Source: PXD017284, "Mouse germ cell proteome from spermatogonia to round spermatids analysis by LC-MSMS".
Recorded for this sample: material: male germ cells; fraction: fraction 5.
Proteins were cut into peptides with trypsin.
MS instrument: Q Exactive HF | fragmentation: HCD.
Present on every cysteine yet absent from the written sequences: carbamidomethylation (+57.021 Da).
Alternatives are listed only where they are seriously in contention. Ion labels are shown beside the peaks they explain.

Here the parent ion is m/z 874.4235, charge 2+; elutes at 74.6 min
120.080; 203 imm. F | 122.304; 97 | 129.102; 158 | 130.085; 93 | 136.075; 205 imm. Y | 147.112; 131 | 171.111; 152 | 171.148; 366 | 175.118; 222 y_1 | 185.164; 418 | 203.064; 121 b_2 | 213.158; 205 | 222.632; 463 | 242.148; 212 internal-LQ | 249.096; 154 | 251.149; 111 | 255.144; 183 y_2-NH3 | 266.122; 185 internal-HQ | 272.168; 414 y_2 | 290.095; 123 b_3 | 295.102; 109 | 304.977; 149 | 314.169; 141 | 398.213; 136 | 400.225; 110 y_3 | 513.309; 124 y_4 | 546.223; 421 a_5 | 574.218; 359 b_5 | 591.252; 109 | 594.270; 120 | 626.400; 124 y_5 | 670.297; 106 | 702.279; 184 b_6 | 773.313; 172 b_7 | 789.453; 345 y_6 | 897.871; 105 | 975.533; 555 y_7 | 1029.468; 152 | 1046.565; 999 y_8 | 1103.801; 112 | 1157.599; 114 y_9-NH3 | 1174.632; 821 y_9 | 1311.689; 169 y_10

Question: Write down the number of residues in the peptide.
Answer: It contains 14 residues.

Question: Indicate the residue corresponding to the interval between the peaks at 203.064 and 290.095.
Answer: The step is 87.031; serine (S) has residue mass 87.032 and matches it.

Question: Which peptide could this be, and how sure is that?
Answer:
- SDSFHQAWYLLQPR [0.99]

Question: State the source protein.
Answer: Ras GTPase-activating protein 2 (Rasa2, P58069), residues 280 to 293.

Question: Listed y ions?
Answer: y1, y2, y3, y4, y5, y6, y7, y8, y9 and y10.